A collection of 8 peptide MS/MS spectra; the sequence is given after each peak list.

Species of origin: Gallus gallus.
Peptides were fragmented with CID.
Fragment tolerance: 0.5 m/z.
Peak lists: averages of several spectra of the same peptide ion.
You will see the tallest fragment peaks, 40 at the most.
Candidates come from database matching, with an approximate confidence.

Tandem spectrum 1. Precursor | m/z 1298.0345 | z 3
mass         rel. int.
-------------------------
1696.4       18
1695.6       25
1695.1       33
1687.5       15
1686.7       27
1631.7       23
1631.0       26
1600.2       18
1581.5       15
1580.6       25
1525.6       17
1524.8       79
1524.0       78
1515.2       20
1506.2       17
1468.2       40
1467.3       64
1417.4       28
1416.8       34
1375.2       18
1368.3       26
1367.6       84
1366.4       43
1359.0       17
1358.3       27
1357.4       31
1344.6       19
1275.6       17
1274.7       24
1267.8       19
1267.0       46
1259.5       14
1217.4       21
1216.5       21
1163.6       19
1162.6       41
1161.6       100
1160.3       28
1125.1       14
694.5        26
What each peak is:
y6+ 694.5
y11+ 1161.6
y12+ +L 1274.7
y21++ 1160.3
y23++ +TL 1267.0
y25++ +SL 1367.6
y26++ +V 1416.8
y27++ +T 1467.3
y28++ +L 1524.0
y29++ +L 1580.6
y30++ +T 1631.0
y31++ +Q 1695.1
b22++ 1259.5
b24++ +TL 1366.4
b29++ 1600.2
b24-H2O++ 1357.4
y22++ or y33-H2O+++ 1216.5
y11+ iso1 1162.6
y12+ iso1 1275.6
Best match: LNYIQTLLTVSLTLHLLQADEHTLPIAADLMTSSR (confidence 0.90)
Bonds covered: 13 of 34 | Species: Gallus gallus

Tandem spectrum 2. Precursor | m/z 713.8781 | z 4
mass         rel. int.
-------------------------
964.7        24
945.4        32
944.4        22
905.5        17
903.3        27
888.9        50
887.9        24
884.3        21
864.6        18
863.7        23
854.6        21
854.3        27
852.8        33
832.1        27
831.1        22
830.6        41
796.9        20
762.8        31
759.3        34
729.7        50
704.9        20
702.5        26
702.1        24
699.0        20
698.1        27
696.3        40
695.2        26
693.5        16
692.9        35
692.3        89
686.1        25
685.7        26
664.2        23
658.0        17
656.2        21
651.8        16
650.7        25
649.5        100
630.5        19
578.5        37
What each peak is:
y5+ 578.5
y6+ +A 649.5
y8+ +TI 863.7
y9+ +T 964.7
y19+++ 692.9
b11++ 656.2
b15++ 832.1
b16++ +L 888.9
b17++ +I 945.4
Best match: MMAC[Carbamidomethyl]AVIFETRPALALITTIANVAM[Oxidation]K (confidence 0.90)
Bonds covered: 8 of 25 | Species: Gallus gallus

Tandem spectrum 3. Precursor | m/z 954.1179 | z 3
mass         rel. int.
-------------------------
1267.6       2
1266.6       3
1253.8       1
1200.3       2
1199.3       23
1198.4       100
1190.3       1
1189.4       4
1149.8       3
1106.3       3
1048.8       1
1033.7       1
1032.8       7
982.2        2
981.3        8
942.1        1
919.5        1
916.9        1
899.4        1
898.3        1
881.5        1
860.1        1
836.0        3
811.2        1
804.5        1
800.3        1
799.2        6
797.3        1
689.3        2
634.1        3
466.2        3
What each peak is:
y12+ 1266.6
y12++ 634.1
y18++ 981.3
y19++ +C 1032.8
y20++ +F 1106.3
y21++ +S 1149.8
y22++ +P 1198.4
y22+++ 799.2
b4+ 466.2
y12+ iso1 1267.6
Best match: YCAQPSFCPNELLQPLHDLAAEASSR (confidence 0.90)
Bonds covered: 6 of 25

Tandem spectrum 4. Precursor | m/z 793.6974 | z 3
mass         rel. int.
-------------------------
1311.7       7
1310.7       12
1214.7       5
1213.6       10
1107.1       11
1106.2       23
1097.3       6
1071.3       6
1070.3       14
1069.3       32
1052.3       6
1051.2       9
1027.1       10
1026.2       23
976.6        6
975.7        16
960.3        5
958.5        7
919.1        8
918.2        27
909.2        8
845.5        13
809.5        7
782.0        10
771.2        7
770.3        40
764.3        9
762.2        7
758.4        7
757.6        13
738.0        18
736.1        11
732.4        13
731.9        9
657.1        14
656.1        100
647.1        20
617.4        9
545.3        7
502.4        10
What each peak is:
y5+ 502.4
y6+ +D 617.4
y7+ +D 732.4
y8+ +L 845.5
y9+ +I 958.5
y12+ +PGT 1213.6
y13+ +P 1310.7
y13++ 656.1
y14++ +C[Carbamidomethyl] 736.1
y15++ +F 809.5
y17++ +GC[Carbamidomethyl] 918.2
y18++ +D 975.7
y19++ +T 1026.2
y20++ +C[Carbamidomethyl] 1106.2
y20+++ 738.0
y21+++ +P 770.3
b5+ 545.3
b7+ +GC[Carbamidomethyl] 762.2
b9+ +FC[Carbamidomethyl] 1069.3
y13-H2O++ 647.1
b8+ or y17-H2O++ 909.2
b9+ iso1 1070.3
y12+ iso1 1214.7
y13+ iso1 1311.7
Best match: APC[Carbamidomethyl]TDGC[Carbamidomethyl]FC[Carbamidomethyl]PPGTILDDLGGKK (confidence 0.99)
Bonds covered: 14 of 21 | Species: Gallus gallus

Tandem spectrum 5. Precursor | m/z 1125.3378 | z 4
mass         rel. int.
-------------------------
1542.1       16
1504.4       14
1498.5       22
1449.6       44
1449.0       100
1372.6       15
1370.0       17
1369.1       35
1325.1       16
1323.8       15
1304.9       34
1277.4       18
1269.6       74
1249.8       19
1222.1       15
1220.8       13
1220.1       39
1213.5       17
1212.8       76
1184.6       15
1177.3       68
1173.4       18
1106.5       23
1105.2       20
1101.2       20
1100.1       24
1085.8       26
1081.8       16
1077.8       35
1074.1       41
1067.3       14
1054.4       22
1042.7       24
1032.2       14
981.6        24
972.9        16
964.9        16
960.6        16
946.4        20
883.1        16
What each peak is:
y8+ 960.6
y20++ 1077.8
y22++ +QA 1177.3
y23++ +A 1212.8
y24++ +L 1269.6
y25++ +A 1304.9
y27++ +GA 1369.1
y28++ +C[Carbamidomethyl] 1449.0
y30++ +SV 1542.1
b19++ 981.6
b23++ 1173.4
b9-H2O+ or b18++ 946.4
y29++ or b30-H2O++ 1498.5
Best match: HTVPM[Oxidation]VLGLPLELSVC[Carbamidomethyl]GAALAQAAAAVDIQMSPPLPDNFRPSK (confidence 0.85)
Bonds covered: 9 of 42

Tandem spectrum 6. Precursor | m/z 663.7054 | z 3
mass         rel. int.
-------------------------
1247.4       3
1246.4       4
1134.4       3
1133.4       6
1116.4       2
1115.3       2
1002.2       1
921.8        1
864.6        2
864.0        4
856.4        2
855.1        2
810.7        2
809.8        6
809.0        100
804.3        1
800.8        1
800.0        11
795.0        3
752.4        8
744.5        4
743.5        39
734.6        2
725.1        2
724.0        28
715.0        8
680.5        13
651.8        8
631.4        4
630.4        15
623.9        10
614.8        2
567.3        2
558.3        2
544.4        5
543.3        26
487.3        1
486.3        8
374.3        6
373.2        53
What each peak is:
y3+ +LLK 373.2
y11++ 623.9
y12++ +L 680.5
b6+ 630.4
b7+ +L 743.5
b10++ +NLD 543.3
b15++ 809.0
b15-H2O++ 800.0
b16-H2O++ 856.4
y3+ iso1 374.3
Best match: TRTAEALNLDAALFELLK (confidence 0.85) or TRTAEALLNDAALFELLK (confidence 0.05)
Bonds covered: 4 of 17

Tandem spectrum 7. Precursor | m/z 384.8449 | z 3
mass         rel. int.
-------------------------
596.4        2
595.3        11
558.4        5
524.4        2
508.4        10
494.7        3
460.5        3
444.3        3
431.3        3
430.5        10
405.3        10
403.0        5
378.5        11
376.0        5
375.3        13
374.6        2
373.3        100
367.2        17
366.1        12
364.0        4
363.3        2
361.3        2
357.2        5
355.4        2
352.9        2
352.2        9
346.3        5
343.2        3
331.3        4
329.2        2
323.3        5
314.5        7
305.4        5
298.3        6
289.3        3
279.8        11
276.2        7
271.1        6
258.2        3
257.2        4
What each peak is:
y2+ +EK 276.2
y3+ +E 405.3
y4+ +C 508.4
y5+ +S 595.3
b3+ +SKD 331.3
b4+ +L 444.3
b5+ +N 558.4
b5++ 279.8
b6++ +S 323.3
b8-H2O++ 430.5
y5+ iso1 596.4
Best match: SKDLNSCEEK (confidence 0.99)
Bonds covered: 6 of 9 | Species: Gallus gallus

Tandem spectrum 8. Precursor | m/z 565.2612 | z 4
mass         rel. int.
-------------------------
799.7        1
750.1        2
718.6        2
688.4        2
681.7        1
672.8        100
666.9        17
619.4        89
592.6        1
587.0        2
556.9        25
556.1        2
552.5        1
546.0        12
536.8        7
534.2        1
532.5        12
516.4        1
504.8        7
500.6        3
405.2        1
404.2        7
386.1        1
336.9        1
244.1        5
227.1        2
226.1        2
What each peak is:
y9++ 556.1
y15+++ 587.0
y16+++ +P 619.4
b2+ +DQ 244.1
b3+ +C[Carbamidomethyl] 404.2
b2-H2O+ 226.1
b3+ iso1 405.2
Best match: DQC[Carbamidomethyl]PC[Carbamidomethyl]VHGGHFYKPGETIR (confidence 0.90)
Bonds covered: 4 of 18 | Species: Gallus gallus